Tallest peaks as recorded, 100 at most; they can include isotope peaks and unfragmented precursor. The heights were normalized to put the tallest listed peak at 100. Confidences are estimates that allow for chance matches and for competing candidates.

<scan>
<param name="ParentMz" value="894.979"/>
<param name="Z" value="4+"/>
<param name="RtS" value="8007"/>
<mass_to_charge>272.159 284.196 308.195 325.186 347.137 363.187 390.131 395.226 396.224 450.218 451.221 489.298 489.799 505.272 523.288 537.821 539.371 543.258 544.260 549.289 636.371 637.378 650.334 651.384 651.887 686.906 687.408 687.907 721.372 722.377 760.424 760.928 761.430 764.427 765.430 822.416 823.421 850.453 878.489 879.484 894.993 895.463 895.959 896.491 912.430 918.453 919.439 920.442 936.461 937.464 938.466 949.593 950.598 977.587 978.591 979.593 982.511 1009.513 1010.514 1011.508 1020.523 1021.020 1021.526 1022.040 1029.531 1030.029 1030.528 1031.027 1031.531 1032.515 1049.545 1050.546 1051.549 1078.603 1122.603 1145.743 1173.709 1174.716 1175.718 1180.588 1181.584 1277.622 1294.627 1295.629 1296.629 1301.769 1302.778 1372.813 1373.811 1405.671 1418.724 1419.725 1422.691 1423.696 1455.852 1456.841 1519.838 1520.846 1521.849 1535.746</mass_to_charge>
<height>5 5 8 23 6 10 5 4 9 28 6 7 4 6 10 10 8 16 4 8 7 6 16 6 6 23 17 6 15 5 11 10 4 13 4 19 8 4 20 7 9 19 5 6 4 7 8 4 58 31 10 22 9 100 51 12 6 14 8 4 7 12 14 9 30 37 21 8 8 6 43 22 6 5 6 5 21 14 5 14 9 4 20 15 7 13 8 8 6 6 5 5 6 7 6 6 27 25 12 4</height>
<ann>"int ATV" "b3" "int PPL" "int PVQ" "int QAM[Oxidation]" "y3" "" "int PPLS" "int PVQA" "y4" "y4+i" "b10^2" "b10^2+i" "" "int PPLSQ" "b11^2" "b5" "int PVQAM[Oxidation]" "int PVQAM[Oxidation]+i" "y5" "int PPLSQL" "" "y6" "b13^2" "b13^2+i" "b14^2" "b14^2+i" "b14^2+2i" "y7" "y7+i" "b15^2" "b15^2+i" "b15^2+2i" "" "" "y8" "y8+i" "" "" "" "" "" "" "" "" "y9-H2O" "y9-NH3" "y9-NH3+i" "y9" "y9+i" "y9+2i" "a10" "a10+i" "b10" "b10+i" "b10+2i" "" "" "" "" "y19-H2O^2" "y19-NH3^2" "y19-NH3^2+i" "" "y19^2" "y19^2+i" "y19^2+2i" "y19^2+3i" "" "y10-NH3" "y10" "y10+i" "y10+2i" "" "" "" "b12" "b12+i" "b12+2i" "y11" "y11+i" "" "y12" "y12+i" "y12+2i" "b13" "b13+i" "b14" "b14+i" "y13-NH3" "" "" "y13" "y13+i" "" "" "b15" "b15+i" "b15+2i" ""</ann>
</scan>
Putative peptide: GLLVRPQGGVPVQAM[Oxidation]PPLSQLQNMINTATVSSEK
Chance of being right: 99%
Alternatives: none
Modified residues: oxidation on M15
Explained intensity: 84%
Bonds covered: 19 of 33

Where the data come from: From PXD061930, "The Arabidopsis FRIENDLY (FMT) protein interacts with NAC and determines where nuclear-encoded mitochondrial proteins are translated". The biological source of the sample is Arabidopsis thaliana. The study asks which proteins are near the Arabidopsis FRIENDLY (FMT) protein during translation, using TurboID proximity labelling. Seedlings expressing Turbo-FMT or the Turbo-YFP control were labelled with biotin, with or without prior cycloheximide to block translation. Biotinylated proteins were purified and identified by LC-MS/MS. Conditions of this sample: material: seedlings; time: 8 days growth, 6 h biotin labelling; medium: liquid medium; extract: streptavidin-purified biotinylated proteins, on-bead trypsin digest. enzyme=trypsin. The measurements were made on Q Exactive Plus.